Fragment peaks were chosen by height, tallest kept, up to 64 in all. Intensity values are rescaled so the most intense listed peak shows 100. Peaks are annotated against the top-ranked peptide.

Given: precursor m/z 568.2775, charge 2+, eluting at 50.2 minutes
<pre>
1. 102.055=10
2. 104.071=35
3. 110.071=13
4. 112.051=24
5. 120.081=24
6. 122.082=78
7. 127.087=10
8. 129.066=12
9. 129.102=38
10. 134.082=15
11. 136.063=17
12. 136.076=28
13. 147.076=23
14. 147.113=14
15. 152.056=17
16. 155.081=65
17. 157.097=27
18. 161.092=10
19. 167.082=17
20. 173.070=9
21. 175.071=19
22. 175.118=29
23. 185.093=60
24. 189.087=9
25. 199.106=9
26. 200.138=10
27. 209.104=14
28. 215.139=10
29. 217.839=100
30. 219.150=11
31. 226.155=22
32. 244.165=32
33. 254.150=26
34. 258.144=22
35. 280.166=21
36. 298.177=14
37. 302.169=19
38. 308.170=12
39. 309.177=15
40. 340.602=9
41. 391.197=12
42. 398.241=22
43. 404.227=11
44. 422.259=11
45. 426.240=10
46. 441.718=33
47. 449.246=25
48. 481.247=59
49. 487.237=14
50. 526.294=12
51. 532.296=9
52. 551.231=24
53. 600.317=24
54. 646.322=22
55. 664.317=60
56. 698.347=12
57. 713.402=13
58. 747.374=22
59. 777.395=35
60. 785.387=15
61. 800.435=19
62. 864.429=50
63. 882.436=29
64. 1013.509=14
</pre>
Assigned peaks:
129.102  y1-H2O
147.076  a2
147.113  y1
175.071  b2
226.155  y2-H2O
244.165  y2
280.166  int. PSI-H2O
298.177  int. PSI
391.197  y3
449.246  y8-CH4SO++
481.247  y8++
551.231  y4
600.317  y5-CH4SO
664.317  y5
713.402  y6-CH4SO
777.395  y6
800.435  y7-CH4SO
864.429  y7
Candidate: SSPSIIC(+57.02)M(+15.99)PK - confident
Calculated mass: 1134.5413 Da | Precursor mass error: -0.8 ppm | Share of listed intensity explained: 33% | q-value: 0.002 | Order not shown by the fragments: none

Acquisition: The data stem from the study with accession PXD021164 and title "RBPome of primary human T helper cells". The sample comes from Homo sapiens. Digestion protease: trypsin. The measurements used Q Exactive HF as the mass spectrometer and HCD for fragmentation.